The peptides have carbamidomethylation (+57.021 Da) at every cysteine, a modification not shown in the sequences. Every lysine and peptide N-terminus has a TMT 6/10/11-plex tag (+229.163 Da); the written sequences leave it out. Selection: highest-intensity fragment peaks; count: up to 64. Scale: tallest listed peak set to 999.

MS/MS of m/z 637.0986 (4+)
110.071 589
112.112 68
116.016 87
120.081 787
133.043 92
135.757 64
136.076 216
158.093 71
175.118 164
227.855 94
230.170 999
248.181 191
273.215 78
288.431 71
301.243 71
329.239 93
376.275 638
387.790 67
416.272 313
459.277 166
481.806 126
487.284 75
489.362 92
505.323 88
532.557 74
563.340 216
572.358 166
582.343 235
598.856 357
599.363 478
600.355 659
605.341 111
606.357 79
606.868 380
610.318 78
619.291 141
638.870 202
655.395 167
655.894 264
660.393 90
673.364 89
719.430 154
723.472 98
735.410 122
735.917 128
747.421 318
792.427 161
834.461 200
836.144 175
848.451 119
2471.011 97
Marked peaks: 376.275: y1, 605.341: y3, 481.806: y4^2, 563.340: y5^2, 598.856: y6^2, 655.395: y7^2, 735.410: y8^2, 792.427: y9^2, 329.239: b1, 416.272: b2, 600.355: b4, 747.421: b5, 834.461: b6, 582.343: b4-H2O, 301.243: a1, 572.358: a4, 719.430: a5, 120.081: immonium F, 133.043: immonium C(cam), 136.076: immonium Y, 230.170: intact tag, 655.894: y7^2 13C, 735.917: y8^2 13C
Potential peptides:
1. VSPSFSQNCLAYKNDK [99%]
Mods: only the fixed ones
Calculated monoisotopic mass: 2544.3615 Da
Precursor mass error: +1.5 ppm
Explained intensity: 62%
Protein: Autotaxin (ENPP2, Q13822)
Protein positions: 659-674
Species: Homo sapiens
Measured neutral mass: 2544.365 Da

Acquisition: Species: Homo sapiens. Recorded for this sample: material: vitreous humor. The protease here was trypsin. Mass spectrometer: Orbitrap Exploris 480. Fragmentation method: HCD.